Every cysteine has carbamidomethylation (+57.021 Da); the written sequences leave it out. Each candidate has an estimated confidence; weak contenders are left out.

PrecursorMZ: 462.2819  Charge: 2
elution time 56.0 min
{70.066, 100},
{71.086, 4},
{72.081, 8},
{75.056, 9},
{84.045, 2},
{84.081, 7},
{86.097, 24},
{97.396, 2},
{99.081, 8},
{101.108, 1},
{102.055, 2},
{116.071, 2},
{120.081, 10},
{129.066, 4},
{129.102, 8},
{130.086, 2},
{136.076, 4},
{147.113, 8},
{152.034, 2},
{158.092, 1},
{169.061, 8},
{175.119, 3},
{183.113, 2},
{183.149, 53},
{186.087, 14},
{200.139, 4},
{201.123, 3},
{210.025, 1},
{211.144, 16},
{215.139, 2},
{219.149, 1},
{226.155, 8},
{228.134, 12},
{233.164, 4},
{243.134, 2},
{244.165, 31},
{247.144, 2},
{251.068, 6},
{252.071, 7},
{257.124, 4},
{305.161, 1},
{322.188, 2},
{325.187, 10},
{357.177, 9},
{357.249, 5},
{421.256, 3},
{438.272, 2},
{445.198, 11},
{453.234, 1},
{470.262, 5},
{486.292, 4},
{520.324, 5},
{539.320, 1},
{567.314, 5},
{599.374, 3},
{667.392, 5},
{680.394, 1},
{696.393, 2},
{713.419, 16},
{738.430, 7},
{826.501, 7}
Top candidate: PLNIELPK
Reliability: almost certain, 99%
Other candidates: none found
Modifications: none
Elemental formula: C43H74N10O12
Bond coverage: 7 of 7
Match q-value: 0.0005
Protein match: Peptidase M1 leukotriene A4 hydrolase/aminopeptidase C-terminal domain-containing protein (PLOB_00014538, A0ABN8R7U0)
Taxon: Porites lobata
Peaks accounted for:
{70.066, 100} imm(P),
{71.086, 4} none,
{72.081, 8} none,
{75.056, 9} none,
{84.045, 2} imm(E-H2O),
{84.081, 7} imm(K-NH3),
{86.097, 24} imm(L/I),
{97.396, 2} none,
{99.081, 8} none,
{101.108, 1} imm(K),
{102.055, 2} imm(E),
{116.071, 2} none,
{120.081, 10} none,
{129.066, 4} none,
{129.102, 8} y1-H2O,
{130.086, 2} y1-NH3,
{136.076, 4} none,
{147.113, 8} y1,
{152.034, 2} none,
{158.092, 1} none,
{169.061, 8} none,
{175.119, 3} none,
{183.113, 2} none,
{183.149, 53} a2,
{186.087, 14} none,
{200.139, 4} internal LN-CO,
{201.123, 3} none,
{210.025, 1} none,
{211.144, 16} b2,
{215.139, 2} internal IE-CO,
{219.149, 1} none,
{226.155, 8} y2-H2O,
{228.134, 12} internal LN,
{233.164, 4} none,
{243.134, 2} internal IE,
{244.165, 31} y2,
{247.144, 2} none,
{251.068, 6} none,
{252.071, 7} none,
{257.124, 4} none,
{305.161, 1} none,
{322.188, 2} none,
{325.187, 10} b3,
{357.177, 9} internal NIE,
{357.249, 5} y3,
{421.256, 3} none,
{438.272, 2} b4,
{445.198, 11} none,
{453.234, 1} none,
{470.262, 5} internal LNIE,
{486.292, 4} y4,
{520.324, 5} none,
{539.320, 1} a5,
{567.314, 5} b5,
{599.374, 3} y5,
{667.392, 5} none,
{680.394, 1} b6,
{696.393, 2} y6-NH3,
{713.419, 16} y6,
{738.430, 7} none,
{826.501, 7} y7

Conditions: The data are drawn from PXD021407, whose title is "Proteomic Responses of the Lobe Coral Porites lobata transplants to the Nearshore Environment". Material from Porites lobata was analysed. Coral host S9 fraction in 6 M urea, centrifuged to remove zooxanthellae; reduced, alkylated, trypsin-digested; nanoLC C18 (5-35% acetonitrile, 90 min) on Q Exactive, top-20 DDA, triplicate injections, QC every 5th injection. Recorded for this sample: material: coral fragment; extract: host S9 post-mitochondrial protein fraction, tryptic digest. The peptides result from digestion with trypsin. Note that the data were acquired on Q Exactive with HCD fragmentation.